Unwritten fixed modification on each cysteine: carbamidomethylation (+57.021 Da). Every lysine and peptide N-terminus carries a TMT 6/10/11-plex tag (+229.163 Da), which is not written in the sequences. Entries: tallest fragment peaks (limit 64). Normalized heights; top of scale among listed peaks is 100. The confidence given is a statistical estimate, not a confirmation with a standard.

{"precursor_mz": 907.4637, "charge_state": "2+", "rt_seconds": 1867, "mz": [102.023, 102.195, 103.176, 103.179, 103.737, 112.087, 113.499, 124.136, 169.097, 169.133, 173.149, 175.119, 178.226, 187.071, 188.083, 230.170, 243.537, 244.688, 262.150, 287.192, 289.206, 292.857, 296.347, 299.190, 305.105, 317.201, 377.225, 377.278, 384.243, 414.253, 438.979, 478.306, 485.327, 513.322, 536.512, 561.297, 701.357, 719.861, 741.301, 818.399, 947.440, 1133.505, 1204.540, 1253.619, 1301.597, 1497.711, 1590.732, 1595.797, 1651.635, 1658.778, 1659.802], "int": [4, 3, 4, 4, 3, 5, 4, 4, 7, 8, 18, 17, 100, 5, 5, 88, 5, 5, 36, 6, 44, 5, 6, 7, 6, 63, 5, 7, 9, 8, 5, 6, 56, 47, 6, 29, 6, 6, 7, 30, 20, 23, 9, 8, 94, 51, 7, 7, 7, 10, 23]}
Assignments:
175.119 → y1
262.150 → y2
561.297 → y5
818.399 → y8
947.440 → y9
1133.505 → y11
1204.540 → y12
1301.597 → y13
1497.711 → y15
317.201 → b1
414.253 → b2
513.322 → b3
1253.619 → b11
289.206 → a1
485.327 → a3
169.097 → int(PA)
187.071 → int(GE)
112.087 → immonium R-NH3
230.170 → whole tag
Candidate sequences:
1. SPVPAGEEAGELGESR (prob. 0.99)
Mods: only the fixed ones
Calculated mass: 1812.9057 Da
Precursor error: +4.0 ppm
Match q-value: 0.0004
Protein's organism: Rattus norvegicus
Stretches of unproven order: G6-E7, A9-E11, L12-E14

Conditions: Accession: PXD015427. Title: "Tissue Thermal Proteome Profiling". The biological material was derived from Rattus norvegicus. Proteins were cut into peptides with trypsin. MS instrument: Q Exactive | fragmentation: HCD.